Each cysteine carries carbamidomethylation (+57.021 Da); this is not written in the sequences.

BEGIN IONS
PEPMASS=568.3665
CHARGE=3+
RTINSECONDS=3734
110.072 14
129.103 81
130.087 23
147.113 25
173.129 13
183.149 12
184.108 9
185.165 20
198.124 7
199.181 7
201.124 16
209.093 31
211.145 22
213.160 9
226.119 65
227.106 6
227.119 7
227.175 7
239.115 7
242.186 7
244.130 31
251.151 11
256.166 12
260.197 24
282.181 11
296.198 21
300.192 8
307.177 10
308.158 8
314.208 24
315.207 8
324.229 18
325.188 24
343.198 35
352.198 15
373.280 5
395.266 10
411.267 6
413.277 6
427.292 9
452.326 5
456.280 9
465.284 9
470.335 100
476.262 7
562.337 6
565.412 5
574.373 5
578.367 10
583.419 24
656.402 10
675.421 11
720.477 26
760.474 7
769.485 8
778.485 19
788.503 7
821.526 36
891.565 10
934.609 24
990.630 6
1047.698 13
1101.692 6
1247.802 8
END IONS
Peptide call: DKVISLLLTHLPLLK (firm, 99%)
Monoisotopic mass: 1702.0757 Da | Bond coverage: 12 of 14 | Order not fixed by the main ion series: D1-K2, S5-L6
Labelled peaks: 147.113 = y1; 260.197 = y2; 373.280 = y3; 470.335 = y4; 583.419 = y5; 720.477 = y6; 821.526 = y7; 411.267 = y7²⁺; 934.609 = y8; 1047.698 = y9; 1247.802 = y11; 244.130 = b2; 343.198 = b3; 456.280 = b4; 656.402 = b6; 769.485 = b7; 129.103 = y1-H2O; 130.087 = y1-NH3; 242.186 = y2-H2O; 452.326 = y4-H2O; 226.119 = b2-H2O; 227.106 = b2-NH3; 325.188 = b3-H2O; 315.207 = a3; 173.129 = int. IS-CO; 183.149 = int. LP-CO; 185.165 = int. VI-CO; 199.181 = int. LL-CO; 201.124 = int. IS; 211.145 = int. LP; 213.160 = int. VI; 227.175 = int. LL; 239.115 = int. TH; 251.151 = int. HL; 282.181 = int. VIS-H2O; 296.198 = int. ISL-H2O; 300.192 = int. VIS; 314.208 = int. ISL; 324.229 = int. LPL; 352.198 = int. LTH; 413.277 = int. VISL; 427.292 = int. ISLL; 465.284 = int. LLTH; 110.072 = H immonium

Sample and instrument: This sample is of Homo sapiens origin. Proteins were digested with trypsin. Fragment ions were generated by HCD.